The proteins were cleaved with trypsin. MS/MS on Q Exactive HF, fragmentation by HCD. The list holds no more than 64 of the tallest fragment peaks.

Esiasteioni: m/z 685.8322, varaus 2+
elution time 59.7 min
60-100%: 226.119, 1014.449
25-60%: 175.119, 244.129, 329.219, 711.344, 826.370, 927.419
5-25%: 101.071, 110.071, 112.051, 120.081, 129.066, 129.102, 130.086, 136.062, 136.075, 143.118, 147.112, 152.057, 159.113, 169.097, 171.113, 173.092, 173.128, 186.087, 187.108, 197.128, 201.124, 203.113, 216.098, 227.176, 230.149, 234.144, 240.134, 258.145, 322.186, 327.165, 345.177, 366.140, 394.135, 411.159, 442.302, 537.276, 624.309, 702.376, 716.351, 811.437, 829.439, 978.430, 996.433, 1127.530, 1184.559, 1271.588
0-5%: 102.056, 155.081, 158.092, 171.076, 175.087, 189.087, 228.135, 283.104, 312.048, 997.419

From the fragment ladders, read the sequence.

The precursor ion (m/z 685.8322, charge 2+) has a neutral mass of 1369.650 Da.

y ions read from the C-terminal end; the starting point is water plus a proton (19.018):
y1 175.119: +156.101 = R
y2 322.186: +147.067 = F
y4 537.276: +215.090 = a gap that could be N + T, or Q + S
y5 624.309: +87.033 = S
y6 711.344: +87.035 = S
y7 826.370: +115.026 = D
y8 927.419: +101.049 = T
y9 1014.449: +87.030 = S
y10 1127.530: +113.081 = L/I
y11 1184.559: +57.029 = G
y12 1271.588: +87.029 = S
From the last y ion up to MH+: 99.07 = V

From a start of one proton (1.007), the b ions read from the N-terminal end:
b2 187.108: +186.101 = a gap that could be S + V
b3 244.129: +57.021 = G

Combined: VSGLSTDSS{215.090}FR. These steps give only the mass of each gap. L is written for L/I.

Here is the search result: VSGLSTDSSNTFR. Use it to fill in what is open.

215.090 Da is NT, whose residues add up to 215.091.
Its calculated mass is 1369.647 Da, and the precursor gives 1369.650.

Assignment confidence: 99%
Marked peaks: {"120.081": "immonium F", "143.118": "int(GL-CO)", "158.092": "y1-NH3", "159.113": "a2", "169.097": "b2-H2O", "171.076": "int(ST-H2O)", "171.113": "int(GL)", "173.128": "int(LS-CO)", "175.119": "y1", "187.108": "b2", "189.087": "int(ST)", "201.124": "int(LS)", "216.098": "int(NT)", "226.119": "b3-H2O", "240.134": "int(SGL-H2O)", "244.129": "b3", "258.145": "int(SGL)", "322.186": "y2", "345.177": "int(SGLS)", "537.276": "y4", "624.309": "y5", "711.344": "y6", "826.370": "y7", "927.419": "y8", "996.433": "y9-H2O", "997.419": "y9-NH3", "1014.449": "y9", "1127.530": "y10", "1184.559": "y11", "1271.588": "y12"}